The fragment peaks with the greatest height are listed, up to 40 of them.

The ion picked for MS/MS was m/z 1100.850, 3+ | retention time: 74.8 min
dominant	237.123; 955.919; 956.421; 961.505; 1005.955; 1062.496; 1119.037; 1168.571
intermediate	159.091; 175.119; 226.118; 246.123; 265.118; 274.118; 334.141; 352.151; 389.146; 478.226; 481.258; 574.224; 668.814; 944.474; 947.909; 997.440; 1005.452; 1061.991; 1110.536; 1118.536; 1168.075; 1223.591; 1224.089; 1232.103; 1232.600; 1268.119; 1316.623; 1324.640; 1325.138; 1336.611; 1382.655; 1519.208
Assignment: TYSWDNAQVLLVGNKC[Carbamidomethyl]DMEDERVVSSER, 90%
PTMs: carbamidomethylation on C16 | Chemical formula: C138H218N40O50S2 | Theoretical neutral mass: 3299.5187 Da | Matched intensity: 85% | Source protein: Ras-related protein Rab-3A (Rab3a, P63011) | Position in protein: 122-149 | Species: Mus musculus | Neutral mass: 3299.528 Da
Peak assignments: {"159.091": "immonium W", "175.119": "y1", "237.123": "a2", "246.123": "internal-SW-CO", "265.118": "b2", "274.118": "internal-SW", "334.141": "b3-H2O", "352.151": "b3", "389.146": "internal-SWD", "478.226": "y4", "481.258": "y8++", "668.814": "y11++", "944.474": "y8-NH3", "955.919": "y16++", "956.421": "y16++ isotope", "961.505": "y8", "1005.452": "y17++", "1005.955": "y17++ isotope", "1061.991": "y18++", "1062.496": "y18++ isotope", "1118.536": "y19++", "1119.037": "y19++ isotope", "1168.075": "y20++", "1168.571": "y20++ isotope", "1223.591": "y21-NH3++", "1224.089": "y21-NH3++ isotope", "1232.103": "y21++", "1232.600": "y21++ isotope", "1324.640": "y23++", "1325.138": "y23++ isotope", "1336.611": "y11"}

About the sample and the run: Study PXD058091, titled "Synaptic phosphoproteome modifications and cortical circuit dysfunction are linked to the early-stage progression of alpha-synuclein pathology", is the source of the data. Source species: Mus musculus. The sample: strain: C57; material: sensorimotor cortex homogenate; treatment: alpha-synuclein preformed fibrils; time: 3 months post-injection; extract: phosphopeptide enrichment (PolyMAC). Proteins were subjected to digestion with trypsin. Peptides were fragmented with HCD and the spectra were recorded on Orbitrap Fusion Lumos.